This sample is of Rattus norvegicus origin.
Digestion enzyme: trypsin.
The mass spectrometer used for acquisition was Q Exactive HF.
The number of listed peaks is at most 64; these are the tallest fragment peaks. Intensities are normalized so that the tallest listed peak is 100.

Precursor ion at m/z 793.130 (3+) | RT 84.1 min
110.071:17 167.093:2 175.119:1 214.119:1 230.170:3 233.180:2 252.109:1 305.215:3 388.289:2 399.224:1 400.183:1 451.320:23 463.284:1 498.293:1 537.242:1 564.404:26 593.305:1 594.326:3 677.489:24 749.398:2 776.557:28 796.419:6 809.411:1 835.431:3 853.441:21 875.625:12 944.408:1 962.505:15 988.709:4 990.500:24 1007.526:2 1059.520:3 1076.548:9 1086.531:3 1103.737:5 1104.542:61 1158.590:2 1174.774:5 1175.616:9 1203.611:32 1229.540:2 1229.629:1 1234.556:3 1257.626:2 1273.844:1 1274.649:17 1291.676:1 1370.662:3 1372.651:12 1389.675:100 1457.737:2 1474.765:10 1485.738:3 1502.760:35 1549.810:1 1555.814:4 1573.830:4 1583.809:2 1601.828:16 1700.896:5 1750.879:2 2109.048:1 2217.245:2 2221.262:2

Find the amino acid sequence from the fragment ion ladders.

Neutral mass 2376.368 Da (precursor m/z 793.130, 3+).

The y-ion series, read from the C-terminus, with a start of 19.018 (water plus a proton):
y1 451.320: +432.302 = K(+304.21)
y2 564.404: +113.084 = L/I
y3 677.489: +113.085 = L/I
y4 776.557: +99.068 = V
y5 875.625: +99.068 = V
y6 988.709: +113.084 = L/I
y7 1103.737: +115.028 = D
y8 1174.774: +71.037 = A
y9 1273.844: +99.070 = V
Gap from the last y ion to MH+: 1103.53 = an unassigned stretch

b series, read from the N-terminus, starting from a proton (1.007):
b2 463.284: +462.277 = perhaps A + S, or G + T, after taking off the terminal +304.21 (order unknown)
b3 594.326: +131.042 = M
b5 796.419: +202.093 = perhaps A + M, or T + T (order unknown)
b6 853.441: +57.022 = G
b7 990.500: +137.059 = H
b8 1104.542: +114.042 = N
b9 1203.611: +99.069 = V
b10 1274.649: +71.038 = A
b11 1389.675: +115.026 = D
b12 1502.760: +113.085 = L/I
b13 1601.828: +99.068 = V
b14 1700.896: +99.068 = V
Remainder from the last b ion to MH+ minus water: 658.47 = an unassigned stretch

That gives <gap 462.277>M<gap 202.093>GHNVADLVVLLK(tmtpro); these steps do not settle the rest. Read L as L or I.

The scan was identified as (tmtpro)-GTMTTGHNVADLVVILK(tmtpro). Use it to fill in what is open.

- (tmtpro)-GT: calculated 462.276, observed 462.277
- TT: calculated 202.095, observed 202.093
Its calculated mass is 2376.370 Da, and the precursor gives 2376.368.

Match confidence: 99%
Peak labels: 451.320 is y1 | 564.404 is y2 | 677.489 is y3 | 776.557 is y4 | 875.625 is y5 | 988.709 is y6 | 1103.737 is y7 | 1174.774 is y8 | 1273.844 is y9 | 463.284 is b2 | 594.326 is b3 | 796.419 is b5 | 853.441 is b6 | 990.500 is b7 | 1104.542 is b8 | 1203.611 is b9 | 1274.649 is b10 | 1389.675 is b11 | 1502.760 is b12 | 1601.828 is b13 | 1700.896 is b14 | 835.431 is b6-H2O | 1086.531 is b8-H2O | 593.305 is b9-H2O 2+ | 1257.626 is b10-NH3 | 1372.651 is b11-NH3 | 1485.738 is b12-NH3 | 1583.809 is b13-H2O | 962.505 is a7 | 1076.548 is a8 | 1175.616 is a9 | 1474.765 is a12 | 1573.830 is a13 | 214.119 is int NV | 252.109 is int HN | 399.224 is int VADL | 400.183 is int NVAD | 110.071 is Imm-H | 305.215 is whole tag